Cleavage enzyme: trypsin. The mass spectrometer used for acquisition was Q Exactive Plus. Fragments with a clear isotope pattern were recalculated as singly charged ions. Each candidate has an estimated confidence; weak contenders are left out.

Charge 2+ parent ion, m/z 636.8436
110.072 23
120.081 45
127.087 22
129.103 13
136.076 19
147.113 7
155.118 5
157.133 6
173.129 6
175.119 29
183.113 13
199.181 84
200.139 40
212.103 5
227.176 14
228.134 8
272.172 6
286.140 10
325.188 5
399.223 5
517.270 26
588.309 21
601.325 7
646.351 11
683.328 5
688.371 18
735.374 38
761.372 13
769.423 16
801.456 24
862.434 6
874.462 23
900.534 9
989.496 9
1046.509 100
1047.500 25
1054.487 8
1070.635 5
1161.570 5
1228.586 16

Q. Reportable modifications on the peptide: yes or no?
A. No, none.

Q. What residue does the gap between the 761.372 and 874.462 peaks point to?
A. Here the gap is 113.090, a match for leucine or isoleucine (L/I) with its residue mass of 113.084.

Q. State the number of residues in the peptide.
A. Peptide length = 12 residues.

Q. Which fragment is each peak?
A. y1 = 175.119, y6 = 646.351, y7 = 761.372, y8 = 874.462, y9 = 989.496, y10 = 1046.509, b2 = 227.176, b4 = 399.223, a2 = 199.181, internal-IGD = 286.140

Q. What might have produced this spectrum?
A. IIGDLDEAASLR - high, 99%

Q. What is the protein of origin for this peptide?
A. Phenazine-1-carboxylate N-methyltransferase (phzM, Q9HWH2), residues 242 to 253.

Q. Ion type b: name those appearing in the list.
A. b2 and b4.

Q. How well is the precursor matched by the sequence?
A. The m/z calculates to 636.8433, so the error is +0.4 ppm.